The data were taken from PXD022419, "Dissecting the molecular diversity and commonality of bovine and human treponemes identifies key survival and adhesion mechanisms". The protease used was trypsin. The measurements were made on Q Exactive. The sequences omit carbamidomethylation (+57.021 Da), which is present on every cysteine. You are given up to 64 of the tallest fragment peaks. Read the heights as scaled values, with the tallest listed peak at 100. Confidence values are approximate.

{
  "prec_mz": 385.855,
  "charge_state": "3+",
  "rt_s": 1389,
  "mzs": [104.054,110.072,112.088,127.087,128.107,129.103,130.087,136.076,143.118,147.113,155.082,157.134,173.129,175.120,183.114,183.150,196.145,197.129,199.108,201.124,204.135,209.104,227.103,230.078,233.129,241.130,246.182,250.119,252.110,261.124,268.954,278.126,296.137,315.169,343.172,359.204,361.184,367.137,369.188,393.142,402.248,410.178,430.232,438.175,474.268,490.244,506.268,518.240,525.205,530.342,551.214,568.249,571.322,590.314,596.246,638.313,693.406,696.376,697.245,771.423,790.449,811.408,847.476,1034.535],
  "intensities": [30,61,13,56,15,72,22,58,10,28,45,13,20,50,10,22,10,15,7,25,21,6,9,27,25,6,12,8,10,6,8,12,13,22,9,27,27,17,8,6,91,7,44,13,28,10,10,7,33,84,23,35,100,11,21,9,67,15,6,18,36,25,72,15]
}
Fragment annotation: 147.113 y1 +K, 246.182 y2 +V, 638.313 y5 +DNY, 518.240 b4, 129.103 y1-H2O, 130.087 y1-NH3, 506.268 y4-NH3, 369.188 b3-H2O, 359.204 a3, 490.244 a4, 104.054 imm(M), 112.088 imm(R-NH3), 136.076 imm(Y)
Leading candidate: RETMDNYVK
Match confidence: probable
Modifications: none
Formula: C48H78N14O17S
Backbone bonds with an ion: 3 of 8
Measured neutral mass: 1154.543 Da
Looks chimeric with: SAHNDAVGPYKGGIR [z=4] - 175.120 y1, 296.137 b3, 402.248 y4, 410.178 b4, 525.205 b5, 530.342 y5, 596.246 b6, 693.406 y6, 847.476 y8